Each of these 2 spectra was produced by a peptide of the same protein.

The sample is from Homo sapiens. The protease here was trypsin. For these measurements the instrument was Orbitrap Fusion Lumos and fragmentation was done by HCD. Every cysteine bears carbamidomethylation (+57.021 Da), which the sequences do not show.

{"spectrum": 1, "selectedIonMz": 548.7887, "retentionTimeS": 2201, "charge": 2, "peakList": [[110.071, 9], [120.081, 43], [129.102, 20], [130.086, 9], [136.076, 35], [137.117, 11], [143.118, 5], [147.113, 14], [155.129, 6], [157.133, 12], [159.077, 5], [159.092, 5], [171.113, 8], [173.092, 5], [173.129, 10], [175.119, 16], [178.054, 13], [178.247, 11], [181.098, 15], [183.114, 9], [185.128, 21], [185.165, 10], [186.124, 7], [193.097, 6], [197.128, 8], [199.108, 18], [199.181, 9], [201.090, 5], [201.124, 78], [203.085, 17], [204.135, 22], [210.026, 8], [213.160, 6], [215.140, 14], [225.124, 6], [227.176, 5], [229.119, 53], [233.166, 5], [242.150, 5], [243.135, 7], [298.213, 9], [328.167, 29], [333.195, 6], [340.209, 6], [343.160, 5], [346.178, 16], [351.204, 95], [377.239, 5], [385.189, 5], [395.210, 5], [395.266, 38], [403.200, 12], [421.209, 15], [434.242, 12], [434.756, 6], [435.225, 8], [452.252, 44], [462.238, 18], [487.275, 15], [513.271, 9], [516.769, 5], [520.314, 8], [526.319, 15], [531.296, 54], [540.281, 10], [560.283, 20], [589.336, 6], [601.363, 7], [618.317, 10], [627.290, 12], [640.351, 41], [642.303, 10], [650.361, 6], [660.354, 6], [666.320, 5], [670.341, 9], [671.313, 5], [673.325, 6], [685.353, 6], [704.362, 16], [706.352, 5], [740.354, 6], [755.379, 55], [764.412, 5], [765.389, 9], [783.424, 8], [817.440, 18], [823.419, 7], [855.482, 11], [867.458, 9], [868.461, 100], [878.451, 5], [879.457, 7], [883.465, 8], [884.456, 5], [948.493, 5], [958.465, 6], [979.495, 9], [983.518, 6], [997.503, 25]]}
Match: VELDNMPLR(+10) (confidence 0.99)
Labelled peaks: [(185.128, "y1"), (201.124, "a2"), (229.119, "b2"), (298.213, "y2"), (343.160, "internal LDN"), (395.266, "y3"), (540.281, "prec-NH3^2+"), (640.351, "y5"), (755.379, "y6"), (868.461, "y7"), (979.495, "y8-H2O"), (997.503, "y8")]

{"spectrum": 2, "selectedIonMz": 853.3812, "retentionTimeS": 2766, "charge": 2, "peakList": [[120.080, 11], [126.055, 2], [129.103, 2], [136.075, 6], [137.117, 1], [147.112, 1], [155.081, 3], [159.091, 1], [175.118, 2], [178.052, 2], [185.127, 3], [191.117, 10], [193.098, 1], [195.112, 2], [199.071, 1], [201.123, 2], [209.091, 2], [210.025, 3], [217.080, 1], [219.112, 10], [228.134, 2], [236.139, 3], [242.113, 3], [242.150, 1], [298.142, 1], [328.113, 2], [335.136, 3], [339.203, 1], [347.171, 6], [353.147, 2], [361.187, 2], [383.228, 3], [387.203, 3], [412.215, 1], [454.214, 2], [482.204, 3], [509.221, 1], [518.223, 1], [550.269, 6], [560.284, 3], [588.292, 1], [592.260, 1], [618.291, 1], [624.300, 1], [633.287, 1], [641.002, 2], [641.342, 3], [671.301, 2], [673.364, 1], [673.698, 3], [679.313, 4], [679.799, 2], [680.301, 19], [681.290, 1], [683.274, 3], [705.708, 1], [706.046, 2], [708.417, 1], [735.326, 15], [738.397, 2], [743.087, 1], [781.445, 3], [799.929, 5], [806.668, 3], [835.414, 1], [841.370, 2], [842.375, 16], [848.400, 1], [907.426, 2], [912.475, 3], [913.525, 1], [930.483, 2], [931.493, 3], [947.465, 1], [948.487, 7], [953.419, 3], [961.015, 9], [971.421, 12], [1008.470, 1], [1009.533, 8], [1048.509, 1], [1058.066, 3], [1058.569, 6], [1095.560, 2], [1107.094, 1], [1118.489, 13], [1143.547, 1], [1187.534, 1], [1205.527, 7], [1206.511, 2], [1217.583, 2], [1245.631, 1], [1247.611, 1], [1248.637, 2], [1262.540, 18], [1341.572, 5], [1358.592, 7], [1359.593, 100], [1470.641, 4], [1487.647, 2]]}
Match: FAQPGSFEYEYAMR(+10) (confidence 0.99)
Labelled peaks: [(120.080, "Imm-F"), (136.075, "Imm-Y"), (155.081, "internal PG"), (185.127, "y1"), (191.117, "a2"), (219.112, "b2"), (242.113, "internal PGS"), (347.171, "b3"), (387.203, "y3"), (518.223, "internal PGSFE"), (550.269, "y4"), (671.301, "y11-H2O^2+"), (679.313, "y5"), (680.301, "y11^2+"), (681.290, "internal PGSFEY"), (735.326, "y12-H2O^2+"), (842.375, "y6"), (953.419, "y7-H2O"), (971.421, "y7"), (1118.489, "y8"), (1205.527, "y9"), (1262.540, "y10"), (1341.572, "y11-H2O"), (1359.593, "y11"), (1470.641, "y12-NH3"), (1487.647, "y12")]

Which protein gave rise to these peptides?
Non-POU domain-containing octamer-binding protein (NONO, Q15233).

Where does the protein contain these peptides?
VELDNMPLR (127-135), FAQPGSFEYEYAMR (257-270).

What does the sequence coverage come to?
The coverage comes to 23 of 471 residues, or 5%.